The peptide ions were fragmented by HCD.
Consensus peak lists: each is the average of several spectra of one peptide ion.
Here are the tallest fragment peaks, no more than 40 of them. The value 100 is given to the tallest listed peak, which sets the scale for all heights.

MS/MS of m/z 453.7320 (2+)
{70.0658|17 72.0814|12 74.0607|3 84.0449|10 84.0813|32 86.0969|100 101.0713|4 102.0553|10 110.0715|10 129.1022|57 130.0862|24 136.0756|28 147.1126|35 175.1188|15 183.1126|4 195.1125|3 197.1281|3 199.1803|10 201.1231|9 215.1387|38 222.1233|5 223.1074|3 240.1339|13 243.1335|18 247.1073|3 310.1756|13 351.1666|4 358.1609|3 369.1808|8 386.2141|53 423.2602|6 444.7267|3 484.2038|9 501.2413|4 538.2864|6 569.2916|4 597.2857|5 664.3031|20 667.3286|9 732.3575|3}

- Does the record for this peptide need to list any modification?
  Yes: cyclisation to pyroglutamate on Q1.

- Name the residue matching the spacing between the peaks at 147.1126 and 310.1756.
  A residue mass of 163.0633, that of tyrosine (Y), matches the observed gap of 163.0630.

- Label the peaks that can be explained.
  84.0449 a1, 84.0813 K-NH3 immonium, 86.0969 L/I immonium, 102.0553 E immonium, 129.1022 y1-H2O, 130.0862 y1-NH3, 136.0756 Y immonium, 147.1126 y1, 222.1233 b2-H2O, 223.1074 b2-NH3, 240.1339 b2, 310.1756 y2, 351.1666 b3-H2O, 358.1609 int EDL, 369.1808 b3, 423.2602 y3, 444.7267 p-H2O²⁺, 484.2038 b4, 538.2864 y4, 569.2916 a5, 597.2857 b5, 667.3286 y5

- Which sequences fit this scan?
  1. Q[-17.0265]KEDLYK (confidence 99%)

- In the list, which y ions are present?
  y1, y2, y3, y4 and y5.

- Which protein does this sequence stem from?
  Uncharacterized protein YfgD (yfgD, P76569), residues 63 to 69.